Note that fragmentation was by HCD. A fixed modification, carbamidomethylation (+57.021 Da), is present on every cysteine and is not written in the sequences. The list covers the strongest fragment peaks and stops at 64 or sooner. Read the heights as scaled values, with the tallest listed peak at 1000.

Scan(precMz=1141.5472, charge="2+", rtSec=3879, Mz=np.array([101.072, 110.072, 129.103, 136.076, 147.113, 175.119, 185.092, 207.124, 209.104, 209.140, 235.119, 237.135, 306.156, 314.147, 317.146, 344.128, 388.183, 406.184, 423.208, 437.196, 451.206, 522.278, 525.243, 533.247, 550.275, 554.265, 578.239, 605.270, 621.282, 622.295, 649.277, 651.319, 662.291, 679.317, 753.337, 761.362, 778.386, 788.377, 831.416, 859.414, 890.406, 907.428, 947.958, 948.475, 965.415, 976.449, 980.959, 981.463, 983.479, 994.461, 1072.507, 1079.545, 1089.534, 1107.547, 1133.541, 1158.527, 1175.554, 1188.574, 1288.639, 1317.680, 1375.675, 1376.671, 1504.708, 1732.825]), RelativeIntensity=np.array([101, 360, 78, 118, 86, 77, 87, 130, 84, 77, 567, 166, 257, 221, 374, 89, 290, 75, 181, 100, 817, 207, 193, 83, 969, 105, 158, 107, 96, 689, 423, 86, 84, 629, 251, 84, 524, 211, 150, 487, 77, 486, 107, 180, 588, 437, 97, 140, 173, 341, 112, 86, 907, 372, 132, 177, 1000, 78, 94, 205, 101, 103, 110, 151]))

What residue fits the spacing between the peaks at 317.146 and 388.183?
Gap of 71.037 observed, consistent with residue mass 71.037 for alanine (A).

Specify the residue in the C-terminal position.
N, asparagine.

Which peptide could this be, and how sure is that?
NAQHVEVESIPLPDMPHAPSN (prob. 99%)

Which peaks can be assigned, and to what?
317.146 is y3 | 388.183 is y4 | 525.243 is y5 | 622.295 is y6 | 753.337 is y7 | 965.415 is y9 | 1175.554 is y11 | 1288.639 is y12 | 1375.675 is y13 | 1504.708 is y14 | 1732.825 is y16 | 314.147 is b3 | 451.206 is b4 | 550.275 is b5 | 679.317 is b6 | 778.386 is b7 | 907.428 is b8 | 994.461 is b9 | 1107.547 is b10 | 1317.680 is b12 | 947.958 is b17++ | 983.479 is b18++ | 605.270 is y6-NH3 | 1158.527 is y11-NH3 | 533.247 is b5-NH3 | 662.291 is b6-NH3 | 761.362 is b7-NH3 | 890.406 is b8-NH3 | 976.449 is b9-H2O | 1089.534 is b10-H2O | 423.208 is a4 | 522.278 is a5 | 651.319 is a6 | 1079.545 is a10 | 185.092 is PS internal | 207.124 is PH-CO internal | 209.104 is HA internal | 209.140 is HV-CO internal | 235.119 is PH internal | 237.135 is HV internal | 306.156 is PHA internal | 344.128 is PDM internal | 437.196 is MPHA internal | 554.265 is PLPDM internal | 578.239 is PDMPH internal | 649.277 is PDMPHA internal | 101.072 is Q immonium | 110.072 is H immonium | 1376.671 is y13 isotope

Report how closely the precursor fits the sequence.
The expected m/z is 1141.5471, making the error +0.1 ppm.

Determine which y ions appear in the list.
y3, y4, y5, y6, y7, y9, y11, y12, y13, y14 and y16.